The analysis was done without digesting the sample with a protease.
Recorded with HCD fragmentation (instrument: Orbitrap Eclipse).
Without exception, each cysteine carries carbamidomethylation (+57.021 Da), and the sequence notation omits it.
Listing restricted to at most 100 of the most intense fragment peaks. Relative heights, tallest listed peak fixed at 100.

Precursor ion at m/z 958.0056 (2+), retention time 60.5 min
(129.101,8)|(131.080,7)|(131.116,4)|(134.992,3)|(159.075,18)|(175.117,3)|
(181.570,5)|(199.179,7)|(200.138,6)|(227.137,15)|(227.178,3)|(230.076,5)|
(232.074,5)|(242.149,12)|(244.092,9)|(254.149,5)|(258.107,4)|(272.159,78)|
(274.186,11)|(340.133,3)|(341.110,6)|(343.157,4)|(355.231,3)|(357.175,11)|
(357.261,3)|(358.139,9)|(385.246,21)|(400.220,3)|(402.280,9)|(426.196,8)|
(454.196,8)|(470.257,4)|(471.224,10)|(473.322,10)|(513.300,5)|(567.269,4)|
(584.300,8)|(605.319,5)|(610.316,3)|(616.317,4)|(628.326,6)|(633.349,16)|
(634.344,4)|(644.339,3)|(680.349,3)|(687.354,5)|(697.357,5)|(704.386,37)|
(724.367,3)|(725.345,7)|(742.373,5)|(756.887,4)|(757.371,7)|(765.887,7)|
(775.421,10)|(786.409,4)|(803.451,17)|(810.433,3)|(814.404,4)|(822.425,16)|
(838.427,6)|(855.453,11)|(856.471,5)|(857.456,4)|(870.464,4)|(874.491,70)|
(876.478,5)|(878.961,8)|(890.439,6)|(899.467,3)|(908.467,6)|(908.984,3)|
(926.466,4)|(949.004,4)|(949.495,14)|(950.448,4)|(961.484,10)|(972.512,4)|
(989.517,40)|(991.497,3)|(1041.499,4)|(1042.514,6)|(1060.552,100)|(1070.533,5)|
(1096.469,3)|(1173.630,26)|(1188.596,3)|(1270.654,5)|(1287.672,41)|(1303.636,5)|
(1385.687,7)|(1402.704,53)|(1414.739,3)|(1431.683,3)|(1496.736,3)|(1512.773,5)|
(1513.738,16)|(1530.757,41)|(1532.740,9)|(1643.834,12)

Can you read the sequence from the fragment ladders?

Converting the precursor at m/z 958.0056 (2+) to neutral mass gives 1913.997 Da.

y series, C-terminal residue first, counted from water plus a proton (19.018):
y2 274.186: +255.168 = a gap that could be R + V
y3 402.280: +128.094 = K
y4 473.322: +71.042 = A
y5 633.349: +160.027 = C(+57.02)
y6 704.386: +71.037 = A
y7 803.451: +99.065 = V
y8 874.491: +71.040 = A
y9 989.517: +115.026 = D
y10 1060.552: +71.035 = A
y11 1173.630: +113.078 = L/I
y12 1287.672: +114.042 = N
y13 1402.704: +115.032 = D
y14 1530.757: +128.053 = Q
y15 1643.834: +113.077 = L/I
MH+ minus the last y ion: 271.17 = a stretch of undetermined residues

Take a proton (1.007) as the start and read the b series from the N-terminus:
b2 159.075: +158.068 = a gap that could be A + S, or G + T
b3 272.159: +113.084 = L/I
b4 385.246: +113.087 = L/I
b5 513.300: +128.054 = Q
b6 628.326: +115.026 = D
b7 742.373: +114.047 = N
b8 855.453: +113.080 = L/I
b ion 1513.738: +658.285 = a stretch of undetermined residues
From the final b ion to the full peptide (MH+, water subtracted): 383.26 = a stretch of undetermined residues

These steps get as far as [158.068 Da]LLQDNLADAVACAK[255.168 Da], leaving the gaps open. L is written for L/I.

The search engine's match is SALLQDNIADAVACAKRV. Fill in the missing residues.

158.068 Da is SA, whose residues add up to 158.069.
255.168 Da is RV, whose residues add up to 255.170.
The whole peptide comes to 1913.999 Da, against 1913.997 measured.

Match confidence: confident
Fragment ions: a(2)+ (131.080), b(2)+ (159.075), int. AK (200.138), int. DN (230.076), int. AC (232.074), int. LQ (242.149), int. QD (244.092), b(3)-H2O+ (254.149), int. ADA (258.107), b(3)+ (272.159), y(2)+ (274.186), int. DNI (343.157), int. LLQ (355.231), int. LQD (357.175), b(4)+ (385.246), y(3)+ (402.280), int. LLQD (470.257), y(4)+ (473.322), b(5)+ (513.300), b(6)-H2O+ (610.316), y(5)-NH3+ (616.317), b(6)+ (628.326), y(5)+ (633.349), y(12)++ (644.339), y(6)-NH3+ (687.354), y(6)+ (704.386), b(7)-H2O+ (724.367), b(7)-NH3+ (725.345), b(7)+ (742.373), y(14)-H2O++ (756.887), y(14)-NH3++ (757.371), y(14)++ (765.887), y(7)+ (803.451), y(15)++ (822.425), b(8)-NH3+ (838.427), b(8)+ (855.453), y(8)-NH3+ (857.456), y(16)-NH3++ (870.464), y(8)+ (874.491), y(16)++ (878.961), b(17)++ (899.467), b(9)-H2O+ (908.467), prec-H2O++ (949.004), prec-NH3++ (949.495), y(9)+ (989.517), y(10)+ (1060.552), y(11)+ (1173.630), y(12)-NH3+ (1270.654), y(12)+ (1287.672), y(13)-NH3+ (1385.687), y(13)+ (1402.704), y(14)-H2O+ (1512.773), b(15)+ (1513.738), y(14)+ (1530.757), y(15)+ (1643.834)